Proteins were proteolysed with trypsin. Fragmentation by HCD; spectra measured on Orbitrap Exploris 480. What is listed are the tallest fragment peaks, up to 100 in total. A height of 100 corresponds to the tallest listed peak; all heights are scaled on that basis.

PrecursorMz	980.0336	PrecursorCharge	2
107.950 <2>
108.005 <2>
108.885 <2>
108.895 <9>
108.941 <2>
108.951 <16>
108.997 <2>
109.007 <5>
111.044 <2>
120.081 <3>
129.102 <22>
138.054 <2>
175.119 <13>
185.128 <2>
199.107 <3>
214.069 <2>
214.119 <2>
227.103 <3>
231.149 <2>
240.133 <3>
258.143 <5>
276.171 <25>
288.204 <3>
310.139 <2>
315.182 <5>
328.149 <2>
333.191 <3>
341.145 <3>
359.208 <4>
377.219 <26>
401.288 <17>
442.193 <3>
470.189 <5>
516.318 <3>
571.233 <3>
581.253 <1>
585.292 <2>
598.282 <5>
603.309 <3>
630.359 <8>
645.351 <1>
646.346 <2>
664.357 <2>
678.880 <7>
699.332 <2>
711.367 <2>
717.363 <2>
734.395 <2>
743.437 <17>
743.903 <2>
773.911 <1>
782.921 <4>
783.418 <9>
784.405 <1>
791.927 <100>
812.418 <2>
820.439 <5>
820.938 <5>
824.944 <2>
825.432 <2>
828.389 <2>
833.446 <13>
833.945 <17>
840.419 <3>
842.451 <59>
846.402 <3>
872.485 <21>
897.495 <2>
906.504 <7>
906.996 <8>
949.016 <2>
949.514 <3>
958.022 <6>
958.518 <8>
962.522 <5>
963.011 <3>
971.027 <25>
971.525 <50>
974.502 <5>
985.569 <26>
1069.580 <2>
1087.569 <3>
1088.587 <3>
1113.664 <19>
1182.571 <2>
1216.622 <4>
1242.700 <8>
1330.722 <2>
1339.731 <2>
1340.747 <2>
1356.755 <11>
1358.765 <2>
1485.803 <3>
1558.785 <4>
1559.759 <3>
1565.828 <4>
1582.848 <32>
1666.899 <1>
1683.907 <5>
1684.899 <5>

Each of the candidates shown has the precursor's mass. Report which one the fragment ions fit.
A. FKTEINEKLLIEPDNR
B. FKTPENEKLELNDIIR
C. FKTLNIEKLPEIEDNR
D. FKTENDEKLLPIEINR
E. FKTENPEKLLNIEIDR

B

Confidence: 99%
Fragment assignments:
120.081: imm. F
175.119: y1+
199.107: int TP
227.103: int PE
240.133: int EK-H2O
258.143: int EK
276.171: b2+
288.204: y2+
310.139: int TPE-H2O
328.149: int TPE
341.145: int PEN
359.208: b3-H2O+
377.219: b3+
401.288: y3+
442.193: int TPEN
470.189: int PENE
516.318: y4+
598.282: int PENEK
603.309: b5+
630.359: y5+
678.880: y11++
711.367: int PENEKL
717.363: b6+
734.395: y12-H2O++
743.437: y6+
782.921: y13-H2O++
783.418: y13-NH3++
791.927: y13++
828.389: b7-H2O+
833.446: y14-H2O++
833.945: y14-NH3++
842.451: y14++
846.402: b7+
872.485: y7+
897.495: y15-H2O++
906.504: y15++
971.027: parent-H2O++
971.525: parent-NH3++
974.502: b8+
985.569: y8+
1069.580: b9-H2O+
1087.569: b9+
1113.664: y9+
1216.622: b10+
1242.700: y10+
1339.731: y11-NH3+
1356.755: y11+
1485.803: y12+
1558.785: b13+
1565.828: y13-NH3+
1582.848: y13+
1683.907: y14+
1684.899: y14+ iso1